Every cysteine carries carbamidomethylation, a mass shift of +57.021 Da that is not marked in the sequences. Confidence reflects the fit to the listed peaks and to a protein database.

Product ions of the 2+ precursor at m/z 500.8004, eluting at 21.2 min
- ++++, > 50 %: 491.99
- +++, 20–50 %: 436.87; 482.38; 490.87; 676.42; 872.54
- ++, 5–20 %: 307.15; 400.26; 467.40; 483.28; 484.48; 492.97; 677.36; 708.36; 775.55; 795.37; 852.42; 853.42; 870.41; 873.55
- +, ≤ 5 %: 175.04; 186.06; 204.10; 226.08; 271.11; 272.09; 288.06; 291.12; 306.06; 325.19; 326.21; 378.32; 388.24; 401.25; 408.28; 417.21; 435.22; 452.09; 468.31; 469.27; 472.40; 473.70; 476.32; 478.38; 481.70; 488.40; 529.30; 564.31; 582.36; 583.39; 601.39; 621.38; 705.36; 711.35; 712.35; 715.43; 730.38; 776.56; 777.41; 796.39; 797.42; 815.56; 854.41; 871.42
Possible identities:
  KPVFEKPR	confident, 99%
Mods: none
Elemental formula: C47H77N13O11
Precursor mass error: -0.3 ppm
Explained intensity: 47%
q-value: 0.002
Source protein: Pyruvate carboxylase (HNR31_000896, A0A7V9Z4Z8)
Species: Thermaerobacillus caldiproteolyticus
Measured neutral mass: 999.586 Da
Order not fixed by the main ion series: K6-R8
Peak labels:
325.19,b3
400.26,y3
401.25,y3 13C
436.87,y7^2+
472.40,b4
491.99,precursor-H2O^2+
529.30,y4
601.39,b5
676.42,y5
677.36,y5 13C
775.55,y6
776.56,y6 13C
872.54,y7
873.55,y7 13C

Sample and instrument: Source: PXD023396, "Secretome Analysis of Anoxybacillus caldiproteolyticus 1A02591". Biological source: Thermaerobacillus caldiproteolyticus. The sample: strain: 1A02591; material: culture supernatant (secretome); medium: casein medium (0.3% casein, 0.2% yeast extract, artificial seawater, pH 7.5); time: 12 h growth at 55°C; extract: TCA/acetone precipitated proteins, trypsin digest; genome: JAEILW000000000. The digest was prepared with trypsin. Fragmentation by CID; spectra measured on LTQ Orbitrap Elite. Fragments were measured at unit resolution, so match them within 0.5 m/z.